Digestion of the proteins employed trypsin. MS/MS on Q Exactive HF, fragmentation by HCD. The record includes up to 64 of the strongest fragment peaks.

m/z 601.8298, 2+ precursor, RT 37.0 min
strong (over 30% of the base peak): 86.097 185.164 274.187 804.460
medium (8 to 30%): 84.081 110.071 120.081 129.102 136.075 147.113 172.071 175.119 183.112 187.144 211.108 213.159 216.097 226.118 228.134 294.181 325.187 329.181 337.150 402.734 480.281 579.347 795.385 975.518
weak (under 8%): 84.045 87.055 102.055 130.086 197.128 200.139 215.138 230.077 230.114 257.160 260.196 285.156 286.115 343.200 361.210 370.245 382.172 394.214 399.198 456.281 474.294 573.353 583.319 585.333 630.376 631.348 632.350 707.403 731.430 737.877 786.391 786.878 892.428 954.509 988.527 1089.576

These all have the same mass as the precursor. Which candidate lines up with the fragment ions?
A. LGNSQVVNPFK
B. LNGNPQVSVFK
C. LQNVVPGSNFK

Result: B, LNGNPQVSVFK. Match counts for b and y ions: 4 for A, 12 for B and 3 for C.

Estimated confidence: confident, 99%
Labelled peaks: 86.097 is immonium L/I | 804.460 is y7 | 129.102 is y1-H2O | 228.134 is b2 | 147.113 is y1 | 84.081 is immonium K-NH3 | 325.187 is internal-PQV | 975.518 is y9 | 480.281 is y4 | 402.734 is y7^2 | 226.118 is internal-PQ | 211.108 is b2-NH3 | 294.181 is y2 | 579.347 is y5 | 172.071 is internal-NG | 120.081 is immonium F | 130.086 is y1-NH3 | 285.156 is b3 | 1089.576 is y10 | 382.172 is b4-NH3 | 200.139 is a2 | 399.198 is b4 | 257.160 is a3 | 87.055 is immonium N | 707.403 is y6 | 84.045 is immonium Q-NH3 | 286.115 is internal-NGN